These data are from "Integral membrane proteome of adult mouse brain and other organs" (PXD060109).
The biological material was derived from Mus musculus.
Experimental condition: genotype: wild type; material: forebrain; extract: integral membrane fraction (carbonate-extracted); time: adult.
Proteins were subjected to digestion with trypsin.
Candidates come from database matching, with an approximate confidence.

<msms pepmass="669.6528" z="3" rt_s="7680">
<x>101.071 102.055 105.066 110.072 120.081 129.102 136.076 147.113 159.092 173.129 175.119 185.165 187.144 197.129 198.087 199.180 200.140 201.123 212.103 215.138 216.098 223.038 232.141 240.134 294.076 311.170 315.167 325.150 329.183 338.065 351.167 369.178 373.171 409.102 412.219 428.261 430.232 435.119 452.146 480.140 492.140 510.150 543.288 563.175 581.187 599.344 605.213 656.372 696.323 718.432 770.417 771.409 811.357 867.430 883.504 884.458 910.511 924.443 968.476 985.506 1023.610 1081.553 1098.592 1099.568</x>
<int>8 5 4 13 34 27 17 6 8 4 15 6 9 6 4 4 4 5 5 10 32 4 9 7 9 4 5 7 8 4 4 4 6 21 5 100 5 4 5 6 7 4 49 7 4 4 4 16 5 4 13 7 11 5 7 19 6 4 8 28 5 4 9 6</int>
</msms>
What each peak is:
101.071,imm(Q)
173.129,internal-LS-CO
175.119,y1+
187.144,internal-TL-CO
197.129,internal-PV
198.087,internal-SQ-H2O
201.123,internal-LS
215.138,internal-TL
216.098,internal-SQ
223.038,b2+
232.141,y2+
294.076,b3+
311.170,internal-LSQ-H2O
329.183,internal-LSQ
338.065,internal-C(triox)AD
369.178,internal-DPVG
409.102,b4+
428.261,y4+
430.232,internal-TLSQ
452.146,a5+
480.140,b5+
543.288,y5+
563.175,b6-H2O+
581.187,b6+
656.372,y6+
770.417,y7+
867.430,y8-NH3+
884.458,y8+
985.506,y9+
1098.592,y10+
Rank 1: AC(triox)ADATLSQITNNIDPVGR (prob. 90%)
Monoisotopic mass: 2005.9375 Da; Precursor error: -0.5 ppm; Matched intensity: 62%; Backbone bonds with an ion: 14 of 18; From protein: Guanine nucleotide-binding protein G(I)/G(S)/G(T) subunit beta-1 (Gnb1, P62874); Order not shown by the fragments: A1-C2, L7-Q9, P16-V17